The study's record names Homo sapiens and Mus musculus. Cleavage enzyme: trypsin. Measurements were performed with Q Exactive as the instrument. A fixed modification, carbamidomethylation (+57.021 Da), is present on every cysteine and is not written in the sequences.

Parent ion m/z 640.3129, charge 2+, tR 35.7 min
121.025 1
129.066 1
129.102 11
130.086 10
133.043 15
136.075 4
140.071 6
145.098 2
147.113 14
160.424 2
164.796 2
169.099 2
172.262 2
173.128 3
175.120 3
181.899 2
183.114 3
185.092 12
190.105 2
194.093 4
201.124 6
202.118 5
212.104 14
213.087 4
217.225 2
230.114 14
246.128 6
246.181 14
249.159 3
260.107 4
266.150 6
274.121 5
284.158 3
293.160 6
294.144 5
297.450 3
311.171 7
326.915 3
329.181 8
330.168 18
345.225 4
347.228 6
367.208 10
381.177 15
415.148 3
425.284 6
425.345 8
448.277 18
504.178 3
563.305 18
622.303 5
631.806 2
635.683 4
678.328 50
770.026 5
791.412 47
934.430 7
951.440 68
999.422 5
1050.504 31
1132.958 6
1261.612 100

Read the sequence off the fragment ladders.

The precursor at m/z 640.3129 with charge 2+ has a neutral mass of 1278.611 Da.

y series (read from the C-terminus; start 19.018, water plus a proton):
y1 147.113: +128.095 = K
y2 246.181: +99.068 = V
y3 347.228: +101.047 = T
y4 448.277: +101.049 = T
y5 563.305: +115.028 = D
y6 678.328: +115.023 = D
y7 791.412: +113.084 = L/I
y8 951.440: +160.028 = C(+57.02)
y9 1050.504: +99.064 = V
Spacing between the final y ion and MH+: 229.11 = perhaps Q + T (order unknown)

b ladder from the N-terminus, baseline proton = 1.007:
b2 230.114: +229.107 = perhaps Q + T (order unknown)
b3 329.181: +99.067 = V

These singly charged ions give only part of the sequence: <gap 229.107>VCLDDTTVK. L is written for L/I.

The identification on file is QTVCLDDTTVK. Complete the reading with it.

Gap 229.107 -> QT (229.106)
Its calculated mass is 1278.613 Da, and the precursor gives 1278.611.

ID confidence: very high
Annotated peaks: y1 +K (147.11), y2 +V (246.18), y3 +T (347.23), y4 +T (448.28), y5 +D (563.31), y6 +D (678.33), y7 +L (791.41), y8 +C (951.44), y9 +V (1050.50), b2 +QT (230.11), b3 +V (329.18), y1-H2O (129.10), y1-NH3 (130.09), y8-NH3 (934.43), b2-H2O (212.10), b2-NH3 (213.09), b3-H2O (311.17), a2 (202.12), precursor-NH3++ (631.81), int TV-CO (173.13), int TV-H2O (183.11), int TV (201.12), int CL-CO (246.13), int VC (260.11), int CL (274.12), int CLDD (504.18), imm C(cam) (133.04)